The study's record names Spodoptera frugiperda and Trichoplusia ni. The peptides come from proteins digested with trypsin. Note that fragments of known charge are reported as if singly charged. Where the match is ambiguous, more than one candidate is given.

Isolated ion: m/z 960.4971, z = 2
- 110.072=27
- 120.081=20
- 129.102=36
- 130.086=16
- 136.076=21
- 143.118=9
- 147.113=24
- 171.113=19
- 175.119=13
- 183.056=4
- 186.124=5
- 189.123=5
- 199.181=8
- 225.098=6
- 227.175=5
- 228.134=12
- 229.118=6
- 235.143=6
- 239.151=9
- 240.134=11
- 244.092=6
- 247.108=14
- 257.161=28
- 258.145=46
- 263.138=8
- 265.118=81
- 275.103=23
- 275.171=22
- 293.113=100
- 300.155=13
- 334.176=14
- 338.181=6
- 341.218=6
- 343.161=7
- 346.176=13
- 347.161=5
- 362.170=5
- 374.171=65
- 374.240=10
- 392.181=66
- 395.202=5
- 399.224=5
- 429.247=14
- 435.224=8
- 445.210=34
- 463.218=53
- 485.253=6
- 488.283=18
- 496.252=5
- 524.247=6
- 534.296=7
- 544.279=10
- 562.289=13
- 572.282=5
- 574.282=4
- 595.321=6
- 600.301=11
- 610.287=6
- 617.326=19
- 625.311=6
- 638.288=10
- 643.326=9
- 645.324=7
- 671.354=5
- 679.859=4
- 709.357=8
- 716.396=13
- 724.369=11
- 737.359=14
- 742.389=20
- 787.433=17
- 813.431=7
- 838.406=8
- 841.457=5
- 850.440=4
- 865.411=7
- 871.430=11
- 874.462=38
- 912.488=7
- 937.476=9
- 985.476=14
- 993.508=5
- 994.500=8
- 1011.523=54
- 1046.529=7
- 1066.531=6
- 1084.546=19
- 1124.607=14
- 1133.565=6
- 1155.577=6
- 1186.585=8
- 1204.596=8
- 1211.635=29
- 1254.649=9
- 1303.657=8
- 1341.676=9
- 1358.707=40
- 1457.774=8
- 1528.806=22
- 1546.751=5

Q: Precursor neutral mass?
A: Using (m/z − 1.00728) × 2, the mass is 1918.980 Da.

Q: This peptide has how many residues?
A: 17 amino acid residues.

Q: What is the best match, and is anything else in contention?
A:
  EYVAVFSLHSAVENVQK (0.99)

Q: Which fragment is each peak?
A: {"293.113": "b2", "265.118": "a2", "392.181": "b3", "374.171": "b3-H2O", "1011.523": "y9", "463.218": "b4", "258.145": "y2-NH3", "1358.707": "y12", "874.462": "y8", "129.102": "y1-H2O", "445.210": "b4-H2O", "1211.635": "y11", "257.161": "y2-H2O", "110.072": "Imm-H", "147.113": "y1", "275.103": "b2-H2O", "1528.806": "y14", "275.171": "y2", "136.076": "Imm-Y", "120.081": "Imm-F", "617.326": "y5", "171.113": "internal-VA", "488.283": "y4", "787.433": "y7", "130.086": "y1-NH3", "334.176": "internal-YVA", "1124.607": "y10", "716.396": "y6", "300.155": "internal-AVE", "562.289": "b5", "228.134": "internal-VQ", "600.301": "y5-NH3", "374.240": "y3", "544.279": "b5-H2O", "143.118": "internal-VA-CO", "1341.676": "y12-NH3", "1457.774": "y13", "435.224": "a4", "709.357": "b6", "994.500": "y9-NH3", "1186.585": "b11-H2O", "1204.596": "b11", "1303.657": "b12", "263.138": "internal-YV", "534.296": "a5", "343.161": "internal-VEN", "1046.529": "b9", "235.143": "internal-YV-CO", "225.098": "internal-HS", "338.181": "internal-SLH", "229.118": "internal-VE", "1133.565": "b10", "485.253": "internal-FSLH", "244.092": "internal-EN", "1546.751": "b14", "395.202": "internal-HSAV", "993.508": "y9-H2O", "679.859": "y12++"}

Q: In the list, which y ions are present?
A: y1, y2, y3, y4, y5, y6, y7, y8, y9, y10, y11, y12, y13 and y14.